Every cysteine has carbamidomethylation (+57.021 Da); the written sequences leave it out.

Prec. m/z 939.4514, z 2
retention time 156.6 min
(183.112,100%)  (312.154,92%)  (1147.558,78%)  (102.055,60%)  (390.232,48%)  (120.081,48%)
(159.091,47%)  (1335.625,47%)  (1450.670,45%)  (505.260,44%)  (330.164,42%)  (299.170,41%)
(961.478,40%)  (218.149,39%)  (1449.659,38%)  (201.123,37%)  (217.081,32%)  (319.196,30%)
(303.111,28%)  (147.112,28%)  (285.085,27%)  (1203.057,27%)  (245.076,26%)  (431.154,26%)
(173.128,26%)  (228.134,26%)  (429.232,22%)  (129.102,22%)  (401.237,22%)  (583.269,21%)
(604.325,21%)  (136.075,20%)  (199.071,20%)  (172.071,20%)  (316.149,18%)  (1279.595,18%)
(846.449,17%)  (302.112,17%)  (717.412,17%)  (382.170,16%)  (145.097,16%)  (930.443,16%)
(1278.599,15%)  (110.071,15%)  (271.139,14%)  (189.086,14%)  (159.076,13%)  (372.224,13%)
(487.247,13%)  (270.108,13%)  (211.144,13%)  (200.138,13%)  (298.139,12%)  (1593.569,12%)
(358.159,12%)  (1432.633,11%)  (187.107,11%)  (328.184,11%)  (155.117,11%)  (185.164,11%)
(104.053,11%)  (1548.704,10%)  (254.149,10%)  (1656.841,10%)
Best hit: LSEVNGMWDELVDATAK (confidence 0.99)
Mods: none
Formula: C81H128N20O29S
Calculated monoisotopic mass: 1876.8877 Da
Bond coverage: 15 of 16
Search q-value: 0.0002
Protein: BMA-SPC-1 (Bma-spc-1, A0A0H5S2L4)
Taxon: Brugia malayi
Stretches of unproven order: L1-S2
Matched peaks:
* 147.112 = y1
* 218.149 = y2
* 319.196 = y3
* 390.232 = y4
* 505.260 = y5
* 604.325 = y6
* 717.412 = y7
* 846.449 = y8
* 961.478 = y9
* 1147.558 = y10
* 1278.599 = y11
* 1335.625 = y12
* 1449.659 = y13
* 201.123 = b2
* 330.164 = b3
* 429.232 = b4
* 129.102 = y1-H2O
* 200.138 = y2-H2O
* 372.224 = y4-H2O
* 487.247 = y5-H2O
* 1432.633 = y13-NH3
* 183.112 = b2-H2O
* 312.154 = b3-H2O
* 583.269 = b6-NH3
* 173.128 = a2
* 401.237 = a4
* 930.443 = precursor-H2O 2+
* 172.071 = NG internal
* 189.086 = SE-CO internal
* 199.071 = SE-H2O internal
* 217.081 = SE internal
* 245.076 = DE internal
* 271.139 = VNG internal
* 298.139 = SEV-H2O internal
* 302.112 = WD internal
* 303.111 = NGM internal
* 316.149 = SEV internal
* 328.184 = LVD internal
* 358.159 = DEL internal
* 431.154 = WDE internal
* 102.055 = E immonium
* 104.053 = M immonium
* 159.091 = W immonium
* 1279.595 = y11 13C
* 1450.670 = y13 13C

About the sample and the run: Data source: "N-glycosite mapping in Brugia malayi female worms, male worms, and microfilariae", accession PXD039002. Sample species: Brugia malayi. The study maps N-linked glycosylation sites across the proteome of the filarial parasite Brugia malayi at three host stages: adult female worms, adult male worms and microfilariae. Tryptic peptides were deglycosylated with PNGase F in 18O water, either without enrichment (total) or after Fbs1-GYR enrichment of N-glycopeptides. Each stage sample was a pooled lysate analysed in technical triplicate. Experimental condition: material: whole worms; time: adult male; treatment: PNGase F deglycosylation in 18O water; extract: total tryptic peptides (no enrichment). Proteolysis was carried out with trypsin. Note that the instrument was Q Exactive.